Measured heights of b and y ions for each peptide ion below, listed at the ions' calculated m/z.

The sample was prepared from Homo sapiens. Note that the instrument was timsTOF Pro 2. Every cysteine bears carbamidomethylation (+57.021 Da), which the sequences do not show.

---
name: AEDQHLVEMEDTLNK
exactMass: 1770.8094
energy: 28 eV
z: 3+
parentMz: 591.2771
mass_to_charge: [425.702, 461.717, 475.287, 581.231, 590.314, 649.272, 664.829, 694.315, 719.357, 728.859, 786.372, 793.384, 850.398, 850.893, 922.427, 979.440, 1053.467]
relInt: [40, 86, 46, 50, 51, 100, 10, 63, 82, 48, 82, 55, 20, 65, 43, 56, 61]
ann: ["y7²⁺", "b8²⁺", "y4", "b5", "y5", "b11²⁺", "y11²⁺", "b6", "y6", "y12²⁺", "y13²⁺", "b7", "y7", "y14²⁺", "b8", "y8", "b9"]

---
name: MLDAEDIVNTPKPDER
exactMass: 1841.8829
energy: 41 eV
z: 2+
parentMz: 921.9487
mass_to_charge: [304.162, 360.159, 516.241, 560.238, 644.336, 675.265, 741.389, 788.349, 842.437, 887.418, 956.480, 1055.548, 1102.509, 1168.632, 1283.659, 1483.739]
relInt: [100, 71, 62, 36, 53, 34, 34, 70, 36, 77, 55, 66, 30, 47, 36, 27]
ann: ["y2", "b3", "y4", "b5", "y5", "b6", "y6", "b7", "y7", "b8", "y8", "y9", "b10", "y10", "y11", "y13"]

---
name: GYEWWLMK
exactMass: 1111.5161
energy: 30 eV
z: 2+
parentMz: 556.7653
mass_to_charge: [221.092, 278.153, 350.135, 391.237, 536.214, 577.317, 763.396, 892.439]
relInt: [18, 37, 34, 37, 50, 50, 100, 87]
ann: ["b2", "y2", "b3", "y3", "b4", "y4", "y5", "y6"]

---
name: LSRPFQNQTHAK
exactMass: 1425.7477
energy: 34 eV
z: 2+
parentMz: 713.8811
mass_to_charge: [355.209, 357.224, 698.358, 729.404, 843.447, 971.506, 1070.538, 1072.553, 1209.612]
relInt: [100, 75, 74, 57, 54, 56, 46, 90, 38]
ann: ["y3", "b3", "y6", "b6", "b7", "b8", "y9", "b9", "b10"]

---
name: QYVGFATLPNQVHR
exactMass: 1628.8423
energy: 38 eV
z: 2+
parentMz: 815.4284
mass_to_charge: [292.129, 312.178, 391.198, 448.219, 595.287, 653.348, 666.325, 750.401, 767.372, 863.485, 880.456, 964.532, 1035.569, 1182.638, 1219.611, 1239.659, 1338.728]
relInt: [49, 36, 39, 16, 15, 29, 16, 100, 23, 24, 22, 47, 32, 16, 30, 16, 15]
ann: ["b2", "y2", "b3", "b4", "b5", "y5", "b6", "y6", "b7", "y7", "b8", "y8", "y9", "y10", "b11", "y11", "y12"]

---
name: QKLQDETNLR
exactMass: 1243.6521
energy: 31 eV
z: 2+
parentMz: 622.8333
mass_to_charge: [257.161, 288.203, 370.245, 402.246, 498.303, 503.294, 613.330, 632.336, 742.373, 747.363, 843.421, 875.422, 957.464, 988.506, 1070.548, 1116.601]
relInt: [7, 6, 18, 6, 14, 15, 7, 34, 4, 46, 5, 67, 4, 100, 1, 10]
ann: ["b2", "y2", "b3", "y3", "b4", "y4", "b5", "y5", "b6", "y6", "b7", "y7", "b8", "y8", "b9", "y9"]

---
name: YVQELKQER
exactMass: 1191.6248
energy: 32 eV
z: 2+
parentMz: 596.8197
mass_to_charge: [263.139, 304.162, 391.198, 432.220, 520.240, 560.315, 633.324, 673.399, 802.442, 889.478, 930.500, 1018.520, 1029.569]
relInt: [22, 24, 12, 32, 33, 52, 17, 48, 78, 25, 100, 7, 14]
ann: ["b2", "y2", "b3", "y3", "b4", "y4", "b5", "y5", "y6", "b7", "y7", "b8", "y8"]

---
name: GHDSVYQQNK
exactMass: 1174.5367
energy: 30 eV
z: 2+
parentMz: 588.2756
mass_to_charge: [310.115, 397.147, 496.215, 517.273, 659.278, 680.336, 779.405, 787.337, 866.437, 915.396, 981.464, 1029.438]
relInt: [42, 82, 49, 76, 39, 44, 29, 100, 60, 18, 54, 37]
ann: ["b3", "b4", "b5", "y4", "b6", "y5", "y6", "b7", "y7", "b8", "y8", "b9"]

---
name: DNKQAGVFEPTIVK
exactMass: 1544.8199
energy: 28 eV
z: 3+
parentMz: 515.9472
mass_to_charge: [230.077, 243.619, 246.181, 279.138, 279.186, 358.172, 359.265, 417.242, 460.313, 486.231, 495.238, 557.268, 557.366, 614.289, 650.830, 658.882, 686.408, 713.358, 833.477, 860.426, 932.545, 989.469, 989.567, 1187.569]
relInt: [21, 40, 22, 19, 25, 21, 19, 19, 25, 31, 20, 13, 100, 63, 17, 26, 28, 47, 49, 9, 19, 7, 20, 7]
ann: ["b2", "b4²⁺", "y2", "b5²⁺", "y5²⁺", "b3", "y3", "y7²⁺", "y4", "b4", "b9²⁺", "b5", "y5", "b6", "b12²⁺", "y12²⁺", "y6", "b7", "y7", "b8", "y8", "b9", "y9", "b11"]

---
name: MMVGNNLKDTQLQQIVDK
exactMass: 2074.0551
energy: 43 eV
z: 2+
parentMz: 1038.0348
mass_to_charge: [361.208, 362.157, 419.178, 602.351, 760.348, 888.443, 1003.470, 1072.600, 1104.518, 1187.627, 1315.722, 1345.660]
relInt: [52, 33, 41, 100, 61, 79, 40, 70, 83, 32, 28, 33]
ann: ["y3", "b3", "b4", "y5", "b7", "b8", "b9", "y9", "b10", "y10", "y11", "b12"]